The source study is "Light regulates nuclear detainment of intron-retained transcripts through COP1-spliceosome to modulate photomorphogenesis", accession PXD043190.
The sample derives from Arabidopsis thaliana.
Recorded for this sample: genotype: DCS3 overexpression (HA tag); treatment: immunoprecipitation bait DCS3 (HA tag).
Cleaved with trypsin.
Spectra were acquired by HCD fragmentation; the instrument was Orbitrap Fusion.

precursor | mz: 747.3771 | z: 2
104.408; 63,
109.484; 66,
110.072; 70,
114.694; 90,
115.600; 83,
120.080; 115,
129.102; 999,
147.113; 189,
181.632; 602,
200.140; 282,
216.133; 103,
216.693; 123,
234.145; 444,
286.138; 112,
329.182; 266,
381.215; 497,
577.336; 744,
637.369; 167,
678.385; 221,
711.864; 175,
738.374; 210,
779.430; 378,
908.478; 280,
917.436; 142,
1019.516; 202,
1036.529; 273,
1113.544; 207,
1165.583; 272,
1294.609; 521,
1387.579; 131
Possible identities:
#1 AKEEQETTPVFSK (99%)
Modified residues: none
Molecular formula: C65H104N16O24
Calculated mass: 1492.7409 Da
Backbone bonds with an ion: 11 of 12
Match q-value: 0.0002
Residues whose order the peaks leave open: P9-V10
Peaks accounted for:
y1-H2O: 129.102
y5: 577.336
y11: 1294.609
y3: 381.215
y2: 234.145
y7: 779.430
b2: 200.140
y8: 908.478
y9: 1036.529
y10: 1165.583
b3: 329.182
y6: 678.385
p-H2O^2: 738.374
b10: 1113.544
y9-NH3: 1019.516
y1: 147.113
y12^2: 711.864
b8: 917.436
F immonium: 120.080
y2-H2O: 216.133